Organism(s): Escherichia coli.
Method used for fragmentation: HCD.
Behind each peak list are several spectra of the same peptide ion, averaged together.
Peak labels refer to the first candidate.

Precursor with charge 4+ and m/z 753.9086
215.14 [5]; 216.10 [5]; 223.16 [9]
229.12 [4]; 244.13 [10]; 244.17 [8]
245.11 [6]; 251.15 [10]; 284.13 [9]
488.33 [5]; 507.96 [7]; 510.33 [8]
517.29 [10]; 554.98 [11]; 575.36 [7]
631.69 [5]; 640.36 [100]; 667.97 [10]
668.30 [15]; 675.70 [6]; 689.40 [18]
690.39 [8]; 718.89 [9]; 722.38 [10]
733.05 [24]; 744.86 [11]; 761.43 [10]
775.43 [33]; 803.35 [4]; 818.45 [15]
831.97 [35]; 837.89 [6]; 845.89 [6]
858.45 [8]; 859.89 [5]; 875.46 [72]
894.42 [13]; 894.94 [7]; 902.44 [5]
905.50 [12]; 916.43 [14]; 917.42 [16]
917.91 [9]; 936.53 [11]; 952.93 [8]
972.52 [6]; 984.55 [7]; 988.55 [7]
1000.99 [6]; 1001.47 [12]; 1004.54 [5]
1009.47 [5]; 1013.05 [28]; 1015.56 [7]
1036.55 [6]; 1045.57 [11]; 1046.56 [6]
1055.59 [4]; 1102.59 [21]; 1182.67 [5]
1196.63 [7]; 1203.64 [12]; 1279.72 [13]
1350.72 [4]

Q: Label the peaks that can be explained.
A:
875.46,y8
831.97,b16^2+
775.43,b15^2+
1013.05,b20^2+
1102.59,y11
689.40,y6
818.45,y7
1203.64,y12
905.50,b17^2+
554.98,b16^3+
1045.57,y10
517.29,b15^3+
251.15,b2
223.16,a2
718.89,b14^2+
988.55,y9
575.36,y5
1046.56,y10 iso1
675.70,b20^3+
1004.54,b20-17^2+
488.33,y4
216.10,internal-TGG
229.12,internal-LD
1350.72,y13

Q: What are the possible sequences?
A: HIAGHAASLHRLDGIIFTGGIGENSSLIR
Certainty: 99%

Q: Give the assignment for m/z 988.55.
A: The peak at m/z 988.55 belongs to y9, i.e. the last 9 residues (IGENSSLIR), charge 1+.

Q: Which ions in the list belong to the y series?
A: y4, y5, y6, y7, y8, y9, y10, y11, y12 and y13.

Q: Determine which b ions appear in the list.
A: b2, b14, b15, b16, b17 and b20.